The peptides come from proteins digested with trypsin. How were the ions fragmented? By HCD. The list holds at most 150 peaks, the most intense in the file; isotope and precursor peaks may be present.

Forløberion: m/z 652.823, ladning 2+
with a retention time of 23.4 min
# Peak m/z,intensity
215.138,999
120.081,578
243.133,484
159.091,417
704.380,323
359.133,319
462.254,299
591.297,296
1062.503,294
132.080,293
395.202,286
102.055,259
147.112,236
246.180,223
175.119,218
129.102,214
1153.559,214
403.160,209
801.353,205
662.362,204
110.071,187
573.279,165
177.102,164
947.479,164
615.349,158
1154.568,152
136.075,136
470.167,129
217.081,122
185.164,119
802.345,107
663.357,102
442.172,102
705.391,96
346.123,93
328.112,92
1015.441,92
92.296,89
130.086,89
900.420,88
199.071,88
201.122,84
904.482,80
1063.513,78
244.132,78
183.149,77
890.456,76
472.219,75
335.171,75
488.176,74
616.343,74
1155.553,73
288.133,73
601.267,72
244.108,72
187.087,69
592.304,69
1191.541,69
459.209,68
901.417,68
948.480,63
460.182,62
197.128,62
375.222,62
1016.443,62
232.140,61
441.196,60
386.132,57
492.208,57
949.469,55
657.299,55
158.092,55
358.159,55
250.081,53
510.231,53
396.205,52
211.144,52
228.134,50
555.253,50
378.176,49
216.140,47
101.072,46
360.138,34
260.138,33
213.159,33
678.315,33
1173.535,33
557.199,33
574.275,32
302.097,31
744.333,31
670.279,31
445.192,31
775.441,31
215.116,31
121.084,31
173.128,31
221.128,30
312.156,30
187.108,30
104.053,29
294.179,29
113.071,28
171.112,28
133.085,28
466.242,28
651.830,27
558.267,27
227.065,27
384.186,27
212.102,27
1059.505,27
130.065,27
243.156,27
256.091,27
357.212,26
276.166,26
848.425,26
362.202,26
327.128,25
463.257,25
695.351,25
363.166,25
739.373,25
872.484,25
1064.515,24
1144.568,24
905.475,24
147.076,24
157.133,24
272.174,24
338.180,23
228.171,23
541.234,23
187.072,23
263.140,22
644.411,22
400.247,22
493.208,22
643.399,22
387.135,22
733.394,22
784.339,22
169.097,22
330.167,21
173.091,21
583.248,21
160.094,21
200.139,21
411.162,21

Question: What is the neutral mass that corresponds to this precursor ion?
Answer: Take the m/z, subtract 1.00728, multiply what remains by 2, and you get 1303.631 Da.

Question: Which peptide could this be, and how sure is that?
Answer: LEDGWIESEVK, probability 99%

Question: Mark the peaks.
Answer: 147.112 (y(1)+) | 246.180 (y(2)+) | 375.222 (y(3)+) | 462.254 (y(4)+) | 591.297 (y(5)+) | 704.380 (y(6)+) | 890.456 (y(7)+) | 947.479 (y(8)+) | 1062.503 (y(9)+) | 1191.541 (y(10)+) | 243.133 (b(2)+) | 358.159 (b(3)+) | 129.102 (y(1)-H2O+) | 130.086 (y(1)-NH3+) | 228.171 (y(2)-H2O+) | 357.212 (y(3)-H2O+) | 574.275 (y(5)-NH3+) | 1173.535 (y(10)-H2O+) | 583.248 (b(5)-H2O+) | 215.138 (a(2)+) | 330.167 (a(3)+) | 302.097 (internal EDG) | 328.112 (internal ESE-H2O) | 346.123 (internal ESE) | 359.133 (internal DGW) | 445.192 (internal ESEV) | 459.209 (internal IESE) | 472.219 (internal DGWI) | 488.176 (internal EDGW) | 102.055 (imm E) | 159.091 (imm W) | 160.094 (imm W isotope) | 216.140 (a(2)+ isotope) | 360.138 (internal DGW isotope) | 463.257 (y(4)+ isotope) | 592.304 (y(5)+ isotope) | 948.480 (y(8)+ isotope) | 1063.513 (y(9)+ isotope) | 1064.515 (y(9)+ 2nd isotope)

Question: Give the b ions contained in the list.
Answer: b2 and b3.